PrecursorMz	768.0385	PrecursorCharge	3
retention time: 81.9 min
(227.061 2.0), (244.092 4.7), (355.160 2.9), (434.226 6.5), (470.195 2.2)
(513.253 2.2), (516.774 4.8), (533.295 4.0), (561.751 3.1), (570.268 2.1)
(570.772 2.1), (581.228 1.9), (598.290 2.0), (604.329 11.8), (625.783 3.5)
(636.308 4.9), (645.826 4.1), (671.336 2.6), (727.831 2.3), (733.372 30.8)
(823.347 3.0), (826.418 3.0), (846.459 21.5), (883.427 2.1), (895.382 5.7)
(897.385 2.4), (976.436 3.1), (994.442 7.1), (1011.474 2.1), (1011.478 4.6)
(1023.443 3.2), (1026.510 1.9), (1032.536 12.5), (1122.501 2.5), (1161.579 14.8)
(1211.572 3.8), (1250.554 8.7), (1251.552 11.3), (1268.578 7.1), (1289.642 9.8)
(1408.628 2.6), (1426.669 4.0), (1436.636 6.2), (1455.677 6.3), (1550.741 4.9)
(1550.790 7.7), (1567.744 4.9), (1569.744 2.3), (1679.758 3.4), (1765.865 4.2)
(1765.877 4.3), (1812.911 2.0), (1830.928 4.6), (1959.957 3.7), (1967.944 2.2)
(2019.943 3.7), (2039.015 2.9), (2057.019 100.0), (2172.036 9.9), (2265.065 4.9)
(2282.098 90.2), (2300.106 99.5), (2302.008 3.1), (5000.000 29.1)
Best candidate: QDPEQQKASQEWIEAVTGEK selected as M+1
Match probability: 0.90
Theoretical neutral mass: 2300.0921 Da; Bond coverage: 10 of 19; Observed mass: 2301.094 Da (M+1 peak)
Peaks accounted for:
733.372 y7
846.459 y8
1161.579 y10
1032.536 y9
604.329 y6
1251.552 b11-H2O
1289.642 y11
434.226 y4
1550.741 b13-H2O
516.774 y9^2+
244.092 b2
533.295 y5
1679.758 b14-H2O
355.160 int. PEQ
470.195 b4
570.772 b10^2+
581.228 b5-NH3

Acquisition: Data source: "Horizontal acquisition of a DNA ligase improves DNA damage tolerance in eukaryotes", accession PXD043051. The sample analysed here came from Adineta vaga. Sample details: material: whole animal soluble protein extract. The protease used was trypsin. Measured on timsTOF Pro.